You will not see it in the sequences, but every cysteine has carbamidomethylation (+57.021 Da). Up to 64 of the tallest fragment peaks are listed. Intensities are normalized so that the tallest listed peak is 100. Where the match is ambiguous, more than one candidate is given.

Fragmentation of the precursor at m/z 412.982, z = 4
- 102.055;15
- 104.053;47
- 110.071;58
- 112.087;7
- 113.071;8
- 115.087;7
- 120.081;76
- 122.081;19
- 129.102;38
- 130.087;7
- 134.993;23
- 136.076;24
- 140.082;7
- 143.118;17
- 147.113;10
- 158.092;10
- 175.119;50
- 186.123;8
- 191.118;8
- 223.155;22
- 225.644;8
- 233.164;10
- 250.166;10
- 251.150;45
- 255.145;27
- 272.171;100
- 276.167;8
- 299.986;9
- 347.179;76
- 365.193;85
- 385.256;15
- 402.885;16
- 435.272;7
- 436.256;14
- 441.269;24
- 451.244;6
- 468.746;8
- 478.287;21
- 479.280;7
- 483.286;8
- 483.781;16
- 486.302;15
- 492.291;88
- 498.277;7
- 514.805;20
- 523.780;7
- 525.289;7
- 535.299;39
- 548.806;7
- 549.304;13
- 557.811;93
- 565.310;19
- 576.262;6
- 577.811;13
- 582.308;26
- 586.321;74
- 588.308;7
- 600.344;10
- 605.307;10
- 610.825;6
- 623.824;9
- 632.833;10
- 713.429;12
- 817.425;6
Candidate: HLNLGMNRLNTLPR
Probability: 0.99
Also possible: none close
PTMs: none
Molecular formula: C70H121N25O19S
Calculated monoisotopic mass: 1647.8991 Da
Explained intensity: 67%
Protein: Ras suppressor protein 1 (RSU1, Q15404)
Organism: Homo sapiens
Neutral mass: 1647.899 Da
Identified fragments:
- 104.053: immonium M
- 110.071: immonium H
- 112.087: immonium R-NH3
- 158.092: y1-NH3
- 175.119: y1
- 223.155: a2
- 251.150: b2
- 255.145: y2-NH3
- 272.171: y2
- 347.179: b3-H2O
- 365.193: b3
- 385.256: y3
- 435.272: y7++
- 468.746: b8++
- 483.286: y8-H2O++
- 483.781: y8-NH3++
- 486.302: y4
- 492.291: y8++
- 498.277: int(NRLN)
- 525.289: b9++
- 535.299: b5
- 548.806: y9-H2O++
- 557.811: y9++
- 577.811: y10-NH3++
- 582.308: b10++
- 586.321: y10++
- 600.344: y5
- 623.824: b11-H2O++
- 632.833: b11++
- 713.429: y6

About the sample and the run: The sample is from Homo sapiens. Recorded for this sample: run type: fraction series; material: ureter tissue; clinical group: healthy; extract: whole tissue protein extract, OFFGel isoelectric focusing prefractionation, tryptic digest; method: Q Exactive, 120 min reversed-phase gradient, DDA; fraction: OFFGel fraction 9. Digested with trypsin. Ion dissociation was performed by HCD.